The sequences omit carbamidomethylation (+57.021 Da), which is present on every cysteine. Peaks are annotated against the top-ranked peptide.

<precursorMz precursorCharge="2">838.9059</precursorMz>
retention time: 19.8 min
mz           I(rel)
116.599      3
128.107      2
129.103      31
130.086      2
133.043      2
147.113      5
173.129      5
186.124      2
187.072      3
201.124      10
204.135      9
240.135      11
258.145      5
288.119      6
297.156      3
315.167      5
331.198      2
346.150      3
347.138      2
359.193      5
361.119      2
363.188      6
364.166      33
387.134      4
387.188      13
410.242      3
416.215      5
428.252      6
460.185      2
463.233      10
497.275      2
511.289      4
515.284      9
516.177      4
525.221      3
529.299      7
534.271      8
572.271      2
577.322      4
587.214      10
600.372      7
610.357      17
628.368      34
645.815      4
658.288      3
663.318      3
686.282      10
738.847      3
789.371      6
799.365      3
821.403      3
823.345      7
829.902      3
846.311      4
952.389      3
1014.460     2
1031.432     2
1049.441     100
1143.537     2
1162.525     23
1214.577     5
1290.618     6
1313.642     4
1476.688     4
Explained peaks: y1-18 at 129.103; y1-17 at 130.086; immonium C(cam) at 133.043; y1 at 147.113; a2 at 173.129; y2-18 at 186.124; internal-GE at 187.072; b2 at 201.124; y2 at 204.135; b3-18 at 240.135; b3 at 258.145; internal-TGE at 288.119; internal-GEK-18 at 297.156; internal-GEK at 315.167; y3-17 at 347.138; a4 at 359.193; internal-CEA at 361.119; y3 at 364.166; internal-PEC at 387.134; b4 at 387.188; internal-TGEK at 416.215; internal-GEKL at 428.252; internal-CEAV at 460.185; y4 at 463.233; b5-18 at 497.275; b5 at 515.284; internal-PECE at 516.177; y9^2 at 525.221; y5 at 534.271; b10^2 at 572.271; internal-PECEA at 587.214; a6 at 600.372; b6-18 at 610.357; b6 at 628.368; y11^2 at 645.815; y6 at 663.318; internal-PECEAV at 686.282; y13^2 at 738.847; y14^2 at 789.371; y7 at 823.345; prec-18^2 at 829.902; y8 at 952.389; y9-18 at 1031.432; y9 at 1049.441; b10 at 1143.537; y10 at 1162.525; b11 at 1214.577; y11 at 1290.618; b12 at 1313.642; y13 at 1476.688
Putative peptide: VTGEKLPECEAVCGK
Reliability: 0.99
Mods: only the fixed ones
Formula: C69H117N19O25S2
Theoretical neutral mass: 1675.7909 Da
Mass error: +3.8 ppm
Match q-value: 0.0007
Observed mass: 1675.797 Da
Order taken from the database: none

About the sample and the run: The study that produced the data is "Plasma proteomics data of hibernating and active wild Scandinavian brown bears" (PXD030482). Sample from Ursus arctos arctos. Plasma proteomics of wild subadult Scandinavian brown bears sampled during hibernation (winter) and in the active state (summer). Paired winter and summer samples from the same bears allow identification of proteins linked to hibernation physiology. Sample conditions: material: blood plasma (EDTA); extract: 50K MWCO filter permeate. Digestion: trypsin. Mass spectrometer Q Exactive HF, fragmentation HCD.